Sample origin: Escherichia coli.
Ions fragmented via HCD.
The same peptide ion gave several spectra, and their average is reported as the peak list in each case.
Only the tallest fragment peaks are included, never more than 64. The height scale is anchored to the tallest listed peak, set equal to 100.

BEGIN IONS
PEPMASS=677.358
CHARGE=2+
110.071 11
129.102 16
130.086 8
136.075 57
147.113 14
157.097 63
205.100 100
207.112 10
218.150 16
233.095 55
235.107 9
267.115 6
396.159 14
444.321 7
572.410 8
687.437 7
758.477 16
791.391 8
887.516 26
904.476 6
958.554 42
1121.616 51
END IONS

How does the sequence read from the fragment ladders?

Charge 2+ and m/z 677.358 put the neutral mass of the precursor at 1352.701 Da.

y series, C-terminal end first, starting from the mass of water plus a proton (19.018):
y1 147.113: +128.095 = K
y2 218.150: +71.037 = A
y4 444.321: +226.171 = possibly L/I + L/I
y5 572.410: +128.089 = K
y6 687.437: +115.027 = D
y7 758.477: +71.040 = A
y8 887.516: +129.039 = E
y9 958.554: +71.038 = A
y10 1121.616: +163.062 = Y
Whole peptide (MH+) minus the last y ion: 232.09 = maybe M + T; order not shown

We read the b series from the N-terminus, starting from a proton (1.007):
b2 233.095: +232.088 = maybe M + T; order not shown
b3 396.159: +163.064 = Y

These singly charged ions give only part of the sequence: <232.088>YAEADK<226.171>AK.

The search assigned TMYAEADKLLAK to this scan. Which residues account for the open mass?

TM weighs 232.088, for the gap of 232.088.
LL weighs 226.168, for the gap of 226.171.
The peptide's calculated mass is 1352.701 Da.

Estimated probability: 99%
Identified fragments:
205.100 → a2
136.075 → Imm-Y
233.095 → b2
1121.616 → y10
958.554 → y9
887.516 → y8
218.150 → y2
758.477 → y7
129.102 → y1-H2O
147.113 → y1
396.159 → b3
207.112 → int(YA-CO)
235.107 → int(YA)
130.086 → y1-NH3
572.410 → y5
687.437 → y6
444.321 → y4